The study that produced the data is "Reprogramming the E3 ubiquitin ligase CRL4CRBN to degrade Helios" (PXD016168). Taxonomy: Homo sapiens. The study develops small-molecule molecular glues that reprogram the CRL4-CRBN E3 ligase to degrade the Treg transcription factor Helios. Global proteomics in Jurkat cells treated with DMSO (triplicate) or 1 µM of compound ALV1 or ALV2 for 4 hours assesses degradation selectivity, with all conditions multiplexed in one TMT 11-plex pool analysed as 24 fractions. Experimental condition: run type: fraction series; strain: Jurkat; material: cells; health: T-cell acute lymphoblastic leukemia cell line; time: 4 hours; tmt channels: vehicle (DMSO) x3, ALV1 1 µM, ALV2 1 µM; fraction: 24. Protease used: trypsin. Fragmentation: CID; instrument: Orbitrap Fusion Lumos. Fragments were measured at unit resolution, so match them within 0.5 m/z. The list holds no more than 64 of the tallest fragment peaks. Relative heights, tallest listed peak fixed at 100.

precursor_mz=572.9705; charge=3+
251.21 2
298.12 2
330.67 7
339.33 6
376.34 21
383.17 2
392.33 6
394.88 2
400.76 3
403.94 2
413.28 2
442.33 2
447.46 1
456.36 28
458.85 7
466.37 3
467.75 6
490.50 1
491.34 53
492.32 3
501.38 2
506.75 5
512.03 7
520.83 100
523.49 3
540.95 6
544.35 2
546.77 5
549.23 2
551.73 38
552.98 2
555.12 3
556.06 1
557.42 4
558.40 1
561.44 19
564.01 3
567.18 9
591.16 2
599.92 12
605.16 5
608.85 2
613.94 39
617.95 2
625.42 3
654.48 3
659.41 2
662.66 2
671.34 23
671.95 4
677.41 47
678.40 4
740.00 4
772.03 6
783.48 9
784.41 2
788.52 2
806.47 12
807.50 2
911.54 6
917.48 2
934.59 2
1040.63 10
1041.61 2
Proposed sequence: [TMT6plex]-HVTSEQEWDK[TMT6plex] (very high)
Formula: C70[13C]8H119N17[15N]2O24
Monoisotopic mass: 1715.8884 Da
Explained intensity: 66%
Bonds covered: 7 of 9
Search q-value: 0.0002
Neutral mass: 1715.890 Da
Residues whose order the peaks leave open: H1-V2, T3-S4
Annotation:
251.21 2 ?
298.12 2 ?
330.67 7 ?
339.33 6 ?
376.34 21 y(1)
383.17 2 ?
392.33 6 b(5)++
394.88 2 ?
400.76 3 ?
403.94 2 ?
413.28 2 ?
442.33 2 ?
447.46 1 ?
456.36 28 b(6)++
458.85 7 ?
466.37 3 b(2)
467.75 6 y(5)++
490.50 1 ?
491.34 53 y(2)
492.32 3 y(2) 13C
501.38 2 ?
506.75 5 ?
512.03 7 ?
520.83 100 b(7)++
523.49 3 ?
540.95 6 ?
544.35 2 ?
546.77 5 ?
549.23 2 ?
551.73 38 ?
552.98 2 ?
555.12 3 ?
556.06 1 ?
557.42 4 ?
558.40 1 ?
561.44 19 ?
564.01 3 ?
567.18 9 ?
591.16 2 ?
599.92 12 ?
605.16 5 ?
608.85 2 ?
613.94 39 b(8)++
617.95 2 ?
625.42 3 ?
654.48 3 b(4)
659.41 2 y(3)-H2O
662.66 2 ?
671.34 23 b(9)++
671.95 4 ?
677.41 47 y(3)
678.40 4 y(3) 13C
740.00 4 ?
772.03 6 ?
783.48 9 b(5)
784.41 2 b(5) 13C
788.52 2 ?
806.47 12 y(4)
807.50 2 y(4) 13C
911.54 6 b(6)
917.48 2 ?
934.59 2 ?
1040.63 10 b(7)
1041.61 2 b(7) 13C